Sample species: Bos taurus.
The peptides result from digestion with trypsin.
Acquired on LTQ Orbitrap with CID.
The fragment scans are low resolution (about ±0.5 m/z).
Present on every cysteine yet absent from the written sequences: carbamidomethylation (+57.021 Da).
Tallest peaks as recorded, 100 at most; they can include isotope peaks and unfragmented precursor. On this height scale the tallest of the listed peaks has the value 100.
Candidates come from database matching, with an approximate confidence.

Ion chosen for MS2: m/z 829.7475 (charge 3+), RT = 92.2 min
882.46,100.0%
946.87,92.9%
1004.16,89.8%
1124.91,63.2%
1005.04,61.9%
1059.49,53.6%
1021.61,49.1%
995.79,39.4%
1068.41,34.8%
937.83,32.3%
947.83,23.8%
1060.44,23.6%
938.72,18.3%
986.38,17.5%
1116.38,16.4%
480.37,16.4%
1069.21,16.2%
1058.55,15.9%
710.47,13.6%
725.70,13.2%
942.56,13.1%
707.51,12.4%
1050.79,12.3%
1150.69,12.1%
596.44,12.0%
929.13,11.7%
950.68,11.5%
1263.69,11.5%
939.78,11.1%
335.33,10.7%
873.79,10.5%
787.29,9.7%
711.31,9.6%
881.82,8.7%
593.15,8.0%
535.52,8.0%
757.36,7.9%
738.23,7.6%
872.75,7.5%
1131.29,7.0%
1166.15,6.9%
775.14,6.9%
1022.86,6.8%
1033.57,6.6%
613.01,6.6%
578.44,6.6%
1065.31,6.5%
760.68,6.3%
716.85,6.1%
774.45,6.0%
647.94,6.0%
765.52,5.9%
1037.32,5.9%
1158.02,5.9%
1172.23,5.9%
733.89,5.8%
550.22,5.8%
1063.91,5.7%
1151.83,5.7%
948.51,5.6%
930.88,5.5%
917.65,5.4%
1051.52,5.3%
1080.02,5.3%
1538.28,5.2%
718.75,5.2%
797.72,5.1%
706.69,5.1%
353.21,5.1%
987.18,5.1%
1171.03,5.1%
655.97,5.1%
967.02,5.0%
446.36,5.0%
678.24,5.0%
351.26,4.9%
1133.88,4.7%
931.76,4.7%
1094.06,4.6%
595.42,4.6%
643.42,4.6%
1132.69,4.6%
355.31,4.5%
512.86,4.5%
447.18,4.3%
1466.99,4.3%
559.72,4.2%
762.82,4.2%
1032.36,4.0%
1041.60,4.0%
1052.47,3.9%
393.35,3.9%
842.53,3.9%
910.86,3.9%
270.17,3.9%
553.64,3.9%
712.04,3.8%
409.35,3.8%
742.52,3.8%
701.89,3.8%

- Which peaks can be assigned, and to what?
  b3-H2O 335.33
y3 409.35
y4 480.37
b5-H2O 578.44
b5 596.44
b10++ 613.01
y6 707.51
y12++ 710.47
y13++ 774.45
y16++ 946.87
y8 950.68
y17++ 1004.16
y9 1021.61
y18++ 1068.41
y19++ 1124.91
y10-H2O 1132.69
y10 1150.69
y10 13C 1151.83
y11 1263.69

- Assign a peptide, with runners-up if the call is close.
  [Gln->pyro-Glu]-QKLQDETNQRLEAENNLAAYR [secure, 99%]

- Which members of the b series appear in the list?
  b5 and b10.

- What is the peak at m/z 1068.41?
  The peak at m/z 1068.41 comes from y18++, that is, the last 18 residues (QDETNQRLEAENNLAAYR), charge 2+.

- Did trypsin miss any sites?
  Number missed: 2, directly after K2 and R10.